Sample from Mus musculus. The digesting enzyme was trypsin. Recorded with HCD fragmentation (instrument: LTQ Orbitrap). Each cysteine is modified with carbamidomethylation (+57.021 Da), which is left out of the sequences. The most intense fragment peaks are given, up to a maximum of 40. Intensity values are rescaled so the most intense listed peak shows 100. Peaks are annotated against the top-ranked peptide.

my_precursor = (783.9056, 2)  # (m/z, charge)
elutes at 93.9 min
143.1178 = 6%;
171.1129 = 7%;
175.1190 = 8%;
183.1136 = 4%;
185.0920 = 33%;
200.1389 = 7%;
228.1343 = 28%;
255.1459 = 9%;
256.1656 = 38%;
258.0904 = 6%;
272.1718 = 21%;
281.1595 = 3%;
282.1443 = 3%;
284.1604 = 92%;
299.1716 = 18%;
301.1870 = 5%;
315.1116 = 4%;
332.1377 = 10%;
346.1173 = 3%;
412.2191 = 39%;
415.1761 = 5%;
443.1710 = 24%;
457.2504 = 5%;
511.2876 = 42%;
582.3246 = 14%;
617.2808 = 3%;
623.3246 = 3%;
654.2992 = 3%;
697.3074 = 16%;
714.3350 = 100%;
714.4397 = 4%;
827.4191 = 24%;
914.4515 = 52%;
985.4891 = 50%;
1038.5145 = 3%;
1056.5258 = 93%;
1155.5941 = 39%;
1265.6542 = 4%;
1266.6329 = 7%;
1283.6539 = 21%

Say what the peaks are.
y1 at 175.1190, y2 at 272.1718, y4 at 457.2504, y5 at 617.2808, y6 at 714.3350, y7 at 827.4191, y8 at 914.4515, y9 at 985.4891, y10 at 1056.5258, y11 at 1155.5941, y12 at 1283.6539, b2 at 185.0920, b3 at 284.1604, b4 at 412.2191, b5 at 511.2876, b6 at 582.3246, y2-NH3 at 255.1459, y6-NH3 at 697.3074, y10-H2O at 1038.5145, y12-NH3 at 1266.6329, a3 at 256.1656, int AV-CO at 143.1178, int AV at 171.1129, int VQ-CO at 200.1389, int VQ at 228.1343, int PC at 258.0904, int AVQ at 299.1716, int PCG at 315.1116, int CGQ at 346.1173, int PCGQ at 443.1710

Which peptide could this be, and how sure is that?
[Acetyl]-AAVQVAASLPCGQPR (confidence 99%)

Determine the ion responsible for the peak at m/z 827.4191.
m/z 827.4191 is labelled y7, which refers to the last 7 residues (LPCGQPR), charge 1+.